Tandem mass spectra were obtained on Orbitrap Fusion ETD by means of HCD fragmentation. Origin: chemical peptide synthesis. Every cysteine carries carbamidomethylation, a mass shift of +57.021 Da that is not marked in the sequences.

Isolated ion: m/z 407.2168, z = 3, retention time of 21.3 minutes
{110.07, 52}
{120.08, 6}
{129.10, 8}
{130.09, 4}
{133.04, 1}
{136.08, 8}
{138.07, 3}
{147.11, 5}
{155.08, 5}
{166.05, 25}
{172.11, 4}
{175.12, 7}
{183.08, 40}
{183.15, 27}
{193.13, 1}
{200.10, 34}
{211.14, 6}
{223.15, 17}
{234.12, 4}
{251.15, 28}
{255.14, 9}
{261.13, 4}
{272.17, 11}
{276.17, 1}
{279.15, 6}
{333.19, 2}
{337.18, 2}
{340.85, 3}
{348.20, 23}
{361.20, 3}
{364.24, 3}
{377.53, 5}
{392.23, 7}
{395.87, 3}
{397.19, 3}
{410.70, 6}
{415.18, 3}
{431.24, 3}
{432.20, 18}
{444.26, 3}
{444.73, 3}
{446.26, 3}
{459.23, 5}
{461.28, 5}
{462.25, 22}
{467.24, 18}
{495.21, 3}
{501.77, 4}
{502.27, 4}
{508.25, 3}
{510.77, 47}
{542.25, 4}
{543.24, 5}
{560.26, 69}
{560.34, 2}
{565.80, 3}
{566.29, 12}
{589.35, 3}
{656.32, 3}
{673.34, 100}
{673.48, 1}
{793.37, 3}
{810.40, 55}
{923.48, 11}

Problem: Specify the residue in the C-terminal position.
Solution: Arginine, i.e. R.

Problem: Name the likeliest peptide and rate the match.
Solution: AQPLHLQCPR
Match probability: 0.99

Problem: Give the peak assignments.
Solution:
673.34  y_5
560.26  y_4
810.40  y_6
110.07  imm H
510.77  y_8++
183.08  b_2-NH3
200.10  b_2
251.15  internal-LH
183.15  internal-PL-CO
348.20  internal-PLH
462.25  y_7++
432.20  y_3
223.15  internal-LH-CO
566.29  y_9-NH3++
923.48  y_7
272.17  y_2
255.14  y_2-NH3
175.12  y_1
392.23  b_4-H2O
211.14  internal-PL
279.15  b_3-H2O
543.24  y_4-NH3
461.28  internal-PLHL
172.11  a_2
542.25  y_4-H2O
415.18  y_3-NH3
364.24  internal-LHL
397.19  y_6-NH3++
340.85  y_8+++
656.32  y_5-NH3
589.35  internal-PLHLQ
793.37  y_6-NH3
337.18  y_5++
133.04  imm C(cam)